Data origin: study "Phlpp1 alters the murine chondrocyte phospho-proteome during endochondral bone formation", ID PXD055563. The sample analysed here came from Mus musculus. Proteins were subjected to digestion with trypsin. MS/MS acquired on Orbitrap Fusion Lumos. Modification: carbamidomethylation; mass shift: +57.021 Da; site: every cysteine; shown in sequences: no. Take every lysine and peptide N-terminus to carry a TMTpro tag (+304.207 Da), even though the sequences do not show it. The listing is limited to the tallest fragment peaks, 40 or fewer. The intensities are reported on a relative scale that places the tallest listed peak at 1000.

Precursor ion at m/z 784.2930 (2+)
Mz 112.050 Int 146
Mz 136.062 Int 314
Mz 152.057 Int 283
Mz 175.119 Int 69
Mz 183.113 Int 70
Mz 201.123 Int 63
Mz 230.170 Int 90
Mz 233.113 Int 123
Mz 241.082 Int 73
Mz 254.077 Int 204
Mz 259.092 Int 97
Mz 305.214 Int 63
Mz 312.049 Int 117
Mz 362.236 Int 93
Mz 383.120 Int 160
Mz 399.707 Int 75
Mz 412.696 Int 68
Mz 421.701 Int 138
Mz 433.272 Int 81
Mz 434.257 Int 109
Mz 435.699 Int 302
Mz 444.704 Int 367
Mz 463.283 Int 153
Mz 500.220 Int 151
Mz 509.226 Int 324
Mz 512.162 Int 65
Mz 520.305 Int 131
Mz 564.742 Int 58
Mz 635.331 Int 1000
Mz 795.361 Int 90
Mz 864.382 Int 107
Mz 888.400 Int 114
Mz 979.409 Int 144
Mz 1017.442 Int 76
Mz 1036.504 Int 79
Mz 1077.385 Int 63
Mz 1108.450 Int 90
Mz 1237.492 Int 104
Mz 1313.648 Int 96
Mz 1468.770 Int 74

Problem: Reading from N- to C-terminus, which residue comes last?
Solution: Aspartate, i.e. D.

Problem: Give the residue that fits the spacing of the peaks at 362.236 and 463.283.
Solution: The residue matching the gap of 101.047 is threonine (T), residue mass 101.048.

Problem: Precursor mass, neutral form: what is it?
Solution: M = (m/z − 1.00728) × 2 = 1566.571 Da.

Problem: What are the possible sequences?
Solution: GTGDCS[Phospho]DEEVD
How sure: secure, 99%

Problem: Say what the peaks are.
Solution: y2 (233.11), whole tag (305.21), b1 (362.24), b2 (463.28), b3 (520.31), b4 (635.33), b5 (795.36), b6-H3PO4 (864.38), b7-H3PO4 (979.41), b7 (1077.39), b8-H3PO4 (1108.45), b9-H3PO4 (1237.49)